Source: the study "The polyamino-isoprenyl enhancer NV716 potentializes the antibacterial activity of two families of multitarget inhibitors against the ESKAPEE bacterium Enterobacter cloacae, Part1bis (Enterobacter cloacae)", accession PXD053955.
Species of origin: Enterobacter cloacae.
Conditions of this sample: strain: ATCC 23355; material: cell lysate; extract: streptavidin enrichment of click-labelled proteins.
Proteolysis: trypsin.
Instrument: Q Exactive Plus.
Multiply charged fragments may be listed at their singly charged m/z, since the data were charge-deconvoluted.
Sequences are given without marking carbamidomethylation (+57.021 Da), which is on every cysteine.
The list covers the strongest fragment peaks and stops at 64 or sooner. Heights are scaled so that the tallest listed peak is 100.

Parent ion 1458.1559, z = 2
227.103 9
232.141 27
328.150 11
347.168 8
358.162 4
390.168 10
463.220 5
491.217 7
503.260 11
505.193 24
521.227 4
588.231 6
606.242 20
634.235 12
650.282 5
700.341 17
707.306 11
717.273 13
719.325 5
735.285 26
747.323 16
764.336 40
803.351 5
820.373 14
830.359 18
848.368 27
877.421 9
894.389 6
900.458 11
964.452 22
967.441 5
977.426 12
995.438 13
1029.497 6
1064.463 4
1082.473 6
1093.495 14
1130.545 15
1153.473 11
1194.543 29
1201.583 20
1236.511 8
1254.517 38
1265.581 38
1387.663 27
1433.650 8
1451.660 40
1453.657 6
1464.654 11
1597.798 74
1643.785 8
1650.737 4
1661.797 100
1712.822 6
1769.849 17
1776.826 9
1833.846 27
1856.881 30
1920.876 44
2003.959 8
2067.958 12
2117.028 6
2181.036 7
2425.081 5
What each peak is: y2 +GR 232.14, y3 +D 347.17, y5 +GV 503.26, y8 +GGM[Oxidation] 764.34, y9 +I 877.42, y10 +S 964.45, y11 +E 1093.50, y12 +T 1194.54, y13 +A 1265.58, y14 +W 1451.66, y16 +PI 1661.80, y17 +D 1776.83, y18 +G 1833.85, y19 +S 1920.88, y20 +F 2067.96, y21 +L 2181.04, y23 +DE 2425.08, b3 +TPE 328.15, b4 +Y 491.22, b5 +D 606.24, b6 +E 735.29, b7 +L 848.37, b8 +F 995.44, b9 +S 1082.47, b11 +GD 1254.52, b13 +PI 1464.65, b14 +W 1650.74, y8-CH4SO 700.34, y10-CH4SO 900.46, y11-CH4SO 1029.50, y12-CH4SO 1130.55, y13-CH4SO 1201.58, y14-CH4SO 1387.66, y14-H2O 1433.65, y16-CH4SO 1597.80, y16-H2O 1643.79, y17-CH4SO 1712.82, y18-CH4SO 1769.85, y19-CH4SO 1856.88, y20-CH4SO 2003.96, y21-CH4SO 2117.03, b5-H2O 588.23, b6-H2O 717.27, b7-H2O 830.36, b8-H2O 977.43, b9-H2O 1064.46, b11-H2O 1236.51, a4 463.22, a7 820.37, a8 967.44, int(PE) 227.10, int(DEL) 358.16, int(PEY) 390.17, int(PEYD) 505.19, int(YDEL) 521.23, int(PEYDE) 634.24, int(PEYDEL) 747.32
Proposed peptides:
  TPEYDELFSGDPIWATESIGGM[Oxidation]GVDGR (prob. 99%)
Molecular formula: C127H187N31O46S
Calculated mass: 2914.2967 Da
Precursor error: +0.2 ppm
Cleavages seen: 19 of 26
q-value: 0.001
Measured neutral mass: 2914.297 Da